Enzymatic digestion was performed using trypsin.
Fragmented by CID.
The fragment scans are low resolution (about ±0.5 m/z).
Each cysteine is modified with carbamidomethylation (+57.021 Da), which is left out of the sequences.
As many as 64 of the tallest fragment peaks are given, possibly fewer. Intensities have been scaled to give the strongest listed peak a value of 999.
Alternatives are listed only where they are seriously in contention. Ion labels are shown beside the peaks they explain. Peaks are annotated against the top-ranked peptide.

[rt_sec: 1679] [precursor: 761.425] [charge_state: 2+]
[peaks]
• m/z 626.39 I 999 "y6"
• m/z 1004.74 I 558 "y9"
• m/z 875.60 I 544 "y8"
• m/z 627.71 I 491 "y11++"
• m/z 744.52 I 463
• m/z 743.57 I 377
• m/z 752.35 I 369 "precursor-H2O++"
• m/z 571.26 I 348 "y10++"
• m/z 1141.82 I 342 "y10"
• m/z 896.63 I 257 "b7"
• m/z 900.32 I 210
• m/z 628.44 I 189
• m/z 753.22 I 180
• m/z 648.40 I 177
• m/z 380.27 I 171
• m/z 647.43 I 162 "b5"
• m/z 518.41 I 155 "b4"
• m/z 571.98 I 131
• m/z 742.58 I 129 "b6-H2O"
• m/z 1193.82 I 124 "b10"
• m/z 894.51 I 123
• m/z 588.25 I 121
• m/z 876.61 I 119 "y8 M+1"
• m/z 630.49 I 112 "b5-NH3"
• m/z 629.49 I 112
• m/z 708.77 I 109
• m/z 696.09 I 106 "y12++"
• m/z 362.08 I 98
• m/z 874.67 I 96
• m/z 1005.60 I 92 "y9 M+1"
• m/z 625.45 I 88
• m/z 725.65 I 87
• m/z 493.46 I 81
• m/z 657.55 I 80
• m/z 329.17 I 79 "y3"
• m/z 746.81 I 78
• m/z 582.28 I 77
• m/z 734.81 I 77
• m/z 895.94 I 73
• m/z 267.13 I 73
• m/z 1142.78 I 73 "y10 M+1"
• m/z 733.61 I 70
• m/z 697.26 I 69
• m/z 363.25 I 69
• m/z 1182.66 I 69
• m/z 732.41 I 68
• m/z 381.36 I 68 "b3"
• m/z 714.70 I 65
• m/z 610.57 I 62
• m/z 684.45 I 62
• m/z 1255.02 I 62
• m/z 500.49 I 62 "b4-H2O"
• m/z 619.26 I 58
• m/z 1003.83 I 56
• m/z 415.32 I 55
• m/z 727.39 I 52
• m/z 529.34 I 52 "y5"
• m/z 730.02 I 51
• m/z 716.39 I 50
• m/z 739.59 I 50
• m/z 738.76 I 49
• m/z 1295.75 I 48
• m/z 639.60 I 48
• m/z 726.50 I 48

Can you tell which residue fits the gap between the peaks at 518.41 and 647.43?
Gap: 129.02 | Match: glutamate (E) | Residue mass: 129.04

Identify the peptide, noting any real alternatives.
MK(+8)LHELK(+8)PAEGSR(+10)
Match probability: 99%
Lower-ranked matches: -

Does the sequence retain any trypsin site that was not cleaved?
None.

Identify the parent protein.
Large ribosomal subunit protein uL15 (rplO, A6QJ73), residues 1 to 13.